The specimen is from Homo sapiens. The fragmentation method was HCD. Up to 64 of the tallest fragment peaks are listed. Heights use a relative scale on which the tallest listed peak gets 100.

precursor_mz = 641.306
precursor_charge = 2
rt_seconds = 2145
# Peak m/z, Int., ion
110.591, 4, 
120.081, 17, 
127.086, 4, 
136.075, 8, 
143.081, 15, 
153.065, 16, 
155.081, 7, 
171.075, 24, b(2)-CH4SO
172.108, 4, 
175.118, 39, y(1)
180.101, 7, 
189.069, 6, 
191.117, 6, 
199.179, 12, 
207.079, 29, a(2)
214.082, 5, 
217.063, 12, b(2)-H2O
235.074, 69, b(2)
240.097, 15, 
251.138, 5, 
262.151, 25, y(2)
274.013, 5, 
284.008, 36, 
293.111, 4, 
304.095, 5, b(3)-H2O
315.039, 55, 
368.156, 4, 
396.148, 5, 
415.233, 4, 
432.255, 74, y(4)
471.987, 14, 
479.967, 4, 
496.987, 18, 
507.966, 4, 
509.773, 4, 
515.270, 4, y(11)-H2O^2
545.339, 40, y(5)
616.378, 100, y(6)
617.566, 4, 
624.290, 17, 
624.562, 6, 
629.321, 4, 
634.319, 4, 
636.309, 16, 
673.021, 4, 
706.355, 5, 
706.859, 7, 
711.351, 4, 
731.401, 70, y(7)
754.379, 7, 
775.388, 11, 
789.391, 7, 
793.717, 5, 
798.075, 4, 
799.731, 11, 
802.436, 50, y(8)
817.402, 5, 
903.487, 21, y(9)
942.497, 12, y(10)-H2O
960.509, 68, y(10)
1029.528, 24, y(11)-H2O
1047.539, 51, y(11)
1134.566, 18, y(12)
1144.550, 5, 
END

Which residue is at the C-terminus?
The residue is arginine (R).

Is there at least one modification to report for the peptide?
Yes, this peptide carries oxidation on M1.

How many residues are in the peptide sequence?
13 residues.

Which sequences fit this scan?
  M(+15.99)SSGTADALGLSR (0.99)

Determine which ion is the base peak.
At m/z 616.378 the ion is y(6), which denotes the last 6 residues (ALGLSR), charge 1+.